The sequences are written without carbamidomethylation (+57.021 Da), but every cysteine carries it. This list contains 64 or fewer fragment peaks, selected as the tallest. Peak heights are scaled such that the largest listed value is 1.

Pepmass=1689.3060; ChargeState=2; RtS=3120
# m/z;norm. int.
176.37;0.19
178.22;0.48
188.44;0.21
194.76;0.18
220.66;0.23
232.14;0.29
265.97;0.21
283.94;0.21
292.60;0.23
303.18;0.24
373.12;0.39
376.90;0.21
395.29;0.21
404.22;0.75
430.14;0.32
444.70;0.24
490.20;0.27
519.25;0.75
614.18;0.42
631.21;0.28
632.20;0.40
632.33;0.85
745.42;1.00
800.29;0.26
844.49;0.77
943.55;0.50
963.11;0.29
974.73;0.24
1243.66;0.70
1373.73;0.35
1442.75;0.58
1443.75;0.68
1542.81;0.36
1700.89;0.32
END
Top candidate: QNM[Oxidation]GSDPASVAFDTLQSAVAQNADVVIIDTAGR
How sure: strong
Other possibilities: none found
Modifications: oxidation on M3 | Molecular formula: C141H229N41O53S | Explained intensity: 64% | Backbone bonds with an ion: 10 of 32 | Source protein: Signal recognition particle receptor FtsY (ftsY, A5F9Y8) | Protein positions: 177-209 | Species: Flavobacterium johnsoniae | Observed mass: 3376.597 Da
Peaks accounted for:
232.14  y2
303.18  y3
404.22  y4
519.25  y5
632.33  y6
745.42  y7
844.49  y8
943.55  y9
1243.66  y12
1442.75  y14
373.12  b3-NH3
430.14  b4-NH3
631.21  b6-H2O
632.20  b6-NH3
800.29  b8-NH3
1443.75  y14 isotope

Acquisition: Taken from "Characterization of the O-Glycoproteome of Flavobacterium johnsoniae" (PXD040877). Species of origin: Flavobacterium johnsoniae UW101. Sample conditions: strain: UW101; material: soluble fraction; extract: SDS-PAGE gel bands, trypsin digest. Digest: trypsin. Mass spectrometer: Orbitrap Fusion Lumos.